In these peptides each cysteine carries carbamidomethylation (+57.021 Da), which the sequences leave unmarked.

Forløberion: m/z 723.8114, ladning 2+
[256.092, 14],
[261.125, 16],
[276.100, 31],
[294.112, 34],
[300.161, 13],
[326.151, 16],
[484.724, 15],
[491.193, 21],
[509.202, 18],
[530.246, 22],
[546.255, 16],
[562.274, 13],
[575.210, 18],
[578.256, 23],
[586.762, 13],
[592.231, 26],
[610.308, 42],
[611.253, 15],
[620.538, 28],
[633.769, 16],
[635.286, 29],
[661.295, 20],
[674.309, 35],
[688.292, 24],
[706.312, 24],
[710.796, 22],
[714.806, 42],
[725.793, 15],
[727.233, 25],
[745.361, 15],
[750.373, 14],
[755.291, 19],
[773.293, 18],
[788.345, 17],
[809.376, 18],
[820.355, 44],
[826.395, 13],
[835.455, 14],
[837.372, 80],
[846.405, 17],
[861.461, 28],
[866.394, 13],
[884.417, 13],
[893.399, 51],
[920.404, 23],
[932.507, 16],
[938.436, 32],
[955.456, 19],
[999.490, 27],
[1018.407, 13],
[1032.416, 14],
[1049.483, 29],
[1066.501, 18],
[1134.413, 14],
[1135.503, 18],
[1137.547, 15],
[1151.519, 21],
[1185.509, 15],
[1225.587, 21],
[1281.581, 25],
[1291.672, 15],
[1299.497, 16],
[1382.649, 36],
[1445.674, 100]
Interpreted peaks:
* 837.372 = b7
* 820.355 = b7-17
* 714.806 = parent-18(2+)
* 674.309 = b6
* 294.112 = y2
* 938.436 = b8
* 276.100 = y2-18
* 592.231 = y5-18
* 1281.581 = b11
* 920.404 = b8-18
* 491.193 = y4-18
* 755.291 = y6-18
* 509.202 = y4
* 1135.503 = b10-18
* 1066.501 = b9
* 546.255 = y5-64
* 261.125 = b2
Possible peptides: {"M[+15.9949]IGLENYTQSQM[+15.9949]": 0.99}
Molecular formula: C59H95N15O23S2
Bond coverage: 7 of 11
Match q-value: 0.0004

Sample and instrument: The proteins had been digested by trypsin. The instrument in this experiment was timsTOF Pro.